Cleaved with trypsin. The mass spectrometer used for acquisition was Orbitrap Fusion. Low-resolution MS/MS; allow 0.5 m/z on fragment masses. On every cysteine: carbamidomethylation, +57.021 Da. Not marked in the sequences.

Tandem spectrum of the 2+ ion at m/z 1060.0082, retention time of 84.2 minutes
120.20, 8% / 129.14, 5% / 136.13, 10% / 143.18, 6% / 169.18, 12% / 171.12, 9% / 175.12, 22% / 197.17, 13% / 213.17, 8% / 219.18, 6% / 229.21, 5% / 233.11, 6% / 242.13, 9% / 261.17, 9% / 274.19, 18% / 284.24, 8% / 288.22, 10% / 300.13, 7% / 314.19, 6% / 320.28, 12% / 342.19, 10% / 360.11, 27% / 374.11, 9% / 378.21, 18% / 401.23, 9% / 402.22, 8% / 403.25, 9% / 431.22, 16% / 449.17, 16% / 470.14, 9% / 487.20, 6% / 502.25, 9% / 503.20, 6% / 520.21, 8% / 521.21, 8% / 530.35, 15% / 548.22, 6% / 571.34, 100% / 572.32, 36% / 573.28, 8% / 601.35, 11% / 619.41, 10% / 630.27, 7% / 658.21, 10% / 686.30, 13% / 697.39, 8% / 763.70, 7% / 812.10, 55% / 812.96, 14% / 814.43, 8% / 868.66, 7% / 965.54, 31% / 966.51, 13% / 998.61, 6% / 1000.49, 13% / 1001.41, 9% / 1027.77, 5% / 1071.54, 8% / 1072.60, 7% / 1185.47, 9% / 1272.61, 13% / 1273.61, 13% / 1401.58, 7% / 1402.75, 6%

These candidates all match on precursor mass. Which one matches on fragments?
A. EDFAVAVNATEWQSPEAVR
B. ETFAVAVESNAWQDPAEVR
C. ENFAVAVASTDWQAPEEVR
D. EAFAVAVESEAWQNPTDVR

B
Matching the b and y ions to the spectrum gives 6 for A, 15 for B, 3 for C and 2 for D.

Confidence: 0.99
Fragment assignments: 120.20 [F immonium] | 175.12 [y(1)] | 213.17 [b(2)-18] | 274.19 [y(2)] | 360.11 [b(3)-18] | 378.21 [b(3)] | 403.25 [y(3)] | 431.22 [b(4)-18] | 449.17 [b(4)] | 520.21 [a(5)] | 530.35 [b(5)-18] | 548.22 [b(5)] | 571.34 [y(5)] | 572.32 [y(5) 13C] | 601.35 [b(6)-18] | 619.41 [b(6)] | 686.30 [y(6)] | 814.43 [y(7)] | 1000.49 [y(8)] | 1001.41 [y(8) 13C] | 1071.54 [y(9)] | 1185.47 [y(10)] | 1272.61 [y(11)] | 1273.61 [y(11) 13C] | 1401.58 [y(12)] | 1402.75 [y(12) 13C]